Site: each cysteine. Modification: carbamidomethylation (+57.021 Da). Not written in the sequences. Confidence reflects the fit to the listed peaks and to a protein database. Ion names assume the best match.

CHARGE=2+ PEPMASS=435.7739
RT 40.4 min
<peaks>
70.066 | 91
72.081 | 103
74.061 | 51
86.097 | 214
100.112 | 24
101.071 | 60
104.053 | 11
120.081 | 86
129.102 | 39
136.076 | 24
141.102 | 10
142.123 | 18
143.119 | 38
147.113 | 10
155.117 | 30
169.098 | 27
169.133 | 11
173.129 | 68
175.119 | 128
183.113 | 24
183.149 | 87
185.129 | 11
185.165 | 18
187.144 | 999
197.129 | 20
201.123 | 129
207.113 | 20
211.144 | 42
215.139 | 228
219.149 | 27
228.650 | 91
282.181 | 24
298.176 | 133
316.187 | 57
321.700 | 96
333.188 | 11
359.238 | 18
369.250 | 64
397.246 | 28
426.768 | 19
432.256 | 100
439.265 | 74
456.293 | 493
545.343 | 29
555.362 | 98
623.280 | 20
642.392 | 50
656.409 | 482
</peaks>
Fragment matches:
| m/z | ion |
|---|---|
| 187.144 | a2+ |
| 456.293 | y4+ |
| 656.409 | y6+ |
| 215.139 | b2+ |
| 86.097 | imm. L/I |
| 298.176 | b3-H2O+ |
| 201.123 | internal-TV |
| 175.119 | y1+ |
| 72.081 | imm. V |
| 555.362 | y5+ |
| 70.066 | imm. P |
| 228.650 | y4++ |
| 439.265 | y4-NH3+ |
| 173.129 | internal-TV-CO |
| 316.187 | b3+ |
| 74.061 | a1+ |
| 397.246 | b4-H2O+ |
| 169.098 | internal-PA |
| 183.113 | internal-TV-H2O |
| 282.181 | internal-PAL |
| 197.129 | b2-H2O+ |
| 426.768 | precursor-H2O++ |
| 359.238 | y3+ |
| 185.129 | internal-AL |
| 141.102 | internal-PA-CO |
Top hit: TLTVPALR, probability 99%
Formula: C39H71N11O11; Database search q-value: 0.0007; Protein: Geranylgeranyl pyrophosphate synthetase (GGPP synthetase) (GGPPSASE) (Geranylgeranyl diphosphate synthase) (fppS, Q0RQT4); Protein positions: 14-21; Species: Frankia alni; Measured neutral mass: 869.533 Da

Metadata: The sample is from Frankia alni. Conditions of this sample: strain: ACN14a. Proteins were cut into peptides with trypsin. The measurements were made on Q Exactive HF.